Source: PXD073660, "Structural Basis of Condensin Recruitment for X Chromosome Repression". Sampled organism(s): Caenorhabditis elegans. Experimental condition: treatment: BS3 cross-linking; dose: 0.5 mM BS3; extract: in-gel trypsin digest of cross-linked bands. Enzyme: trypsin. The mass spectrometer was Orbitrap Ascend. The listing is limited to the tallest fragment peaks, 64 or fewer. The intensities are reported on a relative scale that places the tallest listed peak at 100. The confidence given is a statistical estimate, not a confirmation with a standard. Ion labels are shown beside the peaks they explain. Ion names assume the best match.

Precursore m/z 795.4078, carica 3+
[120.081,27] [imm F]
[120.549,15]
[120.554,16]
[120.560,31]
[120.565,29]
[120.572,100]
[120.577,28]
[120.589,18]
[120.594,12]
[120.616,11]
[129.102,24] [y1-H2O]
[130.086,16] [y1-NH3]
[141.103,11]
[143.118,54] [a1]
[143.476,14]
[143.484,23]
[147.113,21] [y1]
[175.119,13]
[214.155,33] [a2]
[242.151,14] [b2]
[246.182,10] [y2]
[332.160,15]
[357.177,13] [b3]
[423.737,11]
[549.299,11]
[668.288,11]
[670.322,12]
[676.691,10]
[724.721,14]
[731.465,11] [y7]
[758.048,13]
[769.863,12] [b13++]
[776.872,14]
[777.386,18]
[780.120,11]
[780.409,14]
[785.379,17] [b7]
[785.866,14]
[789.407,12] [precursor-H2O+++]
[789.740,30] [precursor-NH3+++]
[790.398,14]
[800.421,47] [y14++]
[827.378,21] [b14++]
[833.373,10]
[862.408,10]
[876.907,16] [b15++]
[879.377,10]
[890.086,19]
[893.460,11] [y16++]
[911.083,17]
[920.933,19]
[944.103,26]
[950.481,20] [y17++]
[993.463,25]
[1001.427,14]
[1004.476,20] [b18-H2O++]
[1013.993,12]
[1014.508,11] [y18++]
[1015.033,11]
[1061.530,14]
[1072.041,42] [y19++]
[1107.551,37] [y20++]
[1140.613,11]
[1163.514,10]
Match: [Carbamidomethyl]-IADKNADDRFFTSDVSVSLVK
Confidence: probable
Alternatives: none
Modified residues: carbamidomethylation on the N-terminus
Formula: C104H166N28O36
Mass error: -0.2 ppm
Bond coverage: 11 of 20
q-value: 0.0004
Source protein: Condensin complex subunit dpy-26 (dpy-26, G5EGE9)